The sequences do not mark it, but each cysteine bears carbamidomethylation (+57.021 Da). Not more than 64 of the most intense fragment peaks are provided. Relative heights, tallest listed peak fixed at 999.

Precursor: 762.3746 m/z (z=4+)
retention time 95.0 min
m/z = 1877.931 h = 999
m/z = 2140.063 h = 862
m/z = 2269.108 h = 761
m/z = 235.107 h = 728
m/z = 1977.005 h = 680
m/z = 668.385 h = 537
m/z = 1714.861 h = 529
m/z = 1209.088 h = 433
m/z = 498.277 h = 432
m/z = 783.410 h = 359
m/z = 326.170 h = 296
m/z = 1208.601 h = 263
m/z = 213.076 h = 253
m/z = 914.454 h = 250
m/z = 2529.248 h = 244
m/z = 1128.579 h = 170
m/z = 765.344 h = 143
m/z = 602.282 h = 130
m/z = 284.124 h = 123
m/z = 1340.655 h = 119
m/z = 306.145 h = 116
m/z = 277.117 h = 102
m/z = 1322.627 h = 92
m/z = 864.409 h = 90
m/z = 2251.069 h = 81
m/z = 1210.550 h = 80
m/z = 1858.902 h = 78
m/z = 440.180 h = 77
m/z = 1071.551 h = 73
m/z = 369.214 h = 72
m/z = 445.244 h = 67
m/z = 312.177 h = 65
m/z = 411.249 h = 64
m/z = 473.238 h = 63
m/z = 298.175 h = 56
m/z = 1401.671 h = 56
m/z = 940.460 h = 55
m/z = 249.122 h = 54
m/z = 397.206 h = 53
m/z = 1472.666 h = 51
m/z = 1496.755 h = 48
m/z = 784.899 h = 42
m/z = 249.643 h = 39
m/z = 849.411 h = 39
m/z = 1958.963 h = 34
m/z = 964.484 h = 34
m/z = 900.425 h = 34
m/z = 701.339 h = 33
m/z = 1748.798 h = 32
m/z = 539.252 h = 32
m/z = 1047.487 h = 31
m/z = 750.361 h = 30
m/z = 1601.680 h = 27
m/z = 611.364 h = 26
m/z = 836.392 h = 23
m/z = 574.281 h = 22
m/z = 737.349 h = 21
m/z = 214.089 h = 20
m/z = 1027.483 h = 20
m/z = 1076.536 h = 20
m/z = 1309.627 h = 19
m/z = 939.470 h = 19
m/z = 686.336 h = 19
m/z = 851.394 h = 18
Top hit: AYAPDIFEYVYFARPDTIMDGISVHR
Conf.: 99%
Mods: none
Chemical formula: C141H204N34O40S
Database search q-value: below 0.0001
Protein match: Amidophosphoribosyltransferase (SMACR_04380, A0A8S8ZJQ4)
Protein positions: 256-281
Organism: Sordaria macrospora
Neutral mass: 3045.469 Da
Fragment ions: 312.18 -> y2 +HR; 411.25 -> y3 +V; 498.28 -> y4 +S; 249.64 -> y4^2; 611.36 -> y5 +I; 668.39 -> y6 +G; 783.41 -> y7 +D; 914.45 -> y8 +M; 1128.58 -> y10 +TI; 1340.66 -> y12 +PD; 1496.76 -> y13 +R; 1714.86 -> y15 +FA; 1877.93 -> y16 +Y; 939.47 -> y16^2; 1977.01 -> y17 +V; 2140.06 -> y18 +Y; 2269.11 -> y19 +E; 1208.60 -> y20^2 +F; 2529.25 -> y21 +I; 1322.63 -> y22^2 +D; 235.11 -> b2 +AY; 306.15 -> b3 +A; 849.41 -> y15-NH3^2; 1958.96 -> y17-H2O; 2251.07 -> y19-H2O; 1309.63 -> b23-H2O^2; 249.12 -> int FE-CO; 277.12 -> int FE; 284.12 -> int APD; 326.17 -> int PDI; 397.21 -> int APDI; 440.18 -> int FEY; 473.24 -> int PDIF; 539.25 -> int FEYV; 602.28 -> int PDIFE; 765.34 -> int PDIFEY

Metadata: Taxon: Sordaria macrospora. Conditions of this sample: strain: R19027 (wild type); genotype: wild type; genome: PRJNA391581; material: mycelium; time: 7 days; medium: BMM liquid medium; method: trypsin digestion, pH 8. The proteins underwent trypsin digestion.